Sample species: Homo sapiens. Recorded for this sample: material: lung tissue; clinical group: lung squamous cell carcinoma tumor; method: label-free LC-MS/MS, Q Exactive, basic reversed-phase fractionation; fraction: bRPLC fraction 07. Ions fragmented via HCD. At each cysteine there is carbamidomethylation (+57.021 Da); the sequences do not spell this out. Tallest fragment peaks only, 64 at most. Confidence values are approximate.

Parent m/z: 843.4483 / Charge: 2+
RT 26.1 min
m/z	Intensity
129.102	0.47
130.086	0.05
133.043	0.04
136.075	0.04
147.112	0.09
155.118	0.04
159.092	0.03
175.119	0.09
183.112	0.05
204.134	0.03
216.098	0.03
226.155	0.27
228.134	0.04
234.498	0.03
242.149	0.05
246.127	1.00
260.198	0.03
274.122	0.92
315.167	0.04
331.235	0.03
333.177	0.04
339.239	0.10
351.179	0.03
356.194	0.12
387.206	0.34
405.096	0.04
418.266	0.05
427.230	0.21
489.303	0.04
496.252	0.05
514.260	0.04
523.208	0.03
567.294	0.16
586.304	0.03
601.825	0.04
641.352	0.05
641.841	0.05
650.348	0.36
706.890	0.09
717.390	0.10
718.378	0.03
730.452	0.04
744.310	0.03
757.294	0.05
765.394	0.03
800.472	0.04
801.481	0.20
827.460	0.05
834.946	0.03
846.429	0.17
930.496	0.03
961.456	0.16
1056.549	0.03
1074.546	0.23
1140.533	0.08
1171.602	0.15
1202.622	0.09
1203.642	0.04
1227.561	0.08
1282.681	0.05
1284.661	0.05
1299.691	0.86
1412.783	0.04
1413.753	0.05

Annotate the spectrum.
y1-H2O at 129.102, y1-NH3 at 130.086, a1 at 133.043, y1 at 147.112, y2 at 204.134, int PK at 226.155, a2 at 246.127, b2 at 274.122, y3-H2O at 315.167, y3 at 333.177, int LPK at 339.239, b3 at 387.206, int DELR at 514.260, y10++ at 601.825, y11-H2O++ at 641.352, y11-NH3++ at 641.841, y11++ at 650.348, y12++ at 706.890, y6 at 717.390, p-NH3++ at 834.946, y7 at 846.429, y8 at 961.456, y9 at 1074.546, y10 at 1202.622, y11 at 1299.691, y12 at 1412.783

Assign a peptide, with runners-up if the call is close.
CLLPKLDELRDEGK
Confidence in the match: 99%
Other candidates: none in contention

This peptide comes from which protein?
Albumin (ALB, P02768), residues 201 to 214.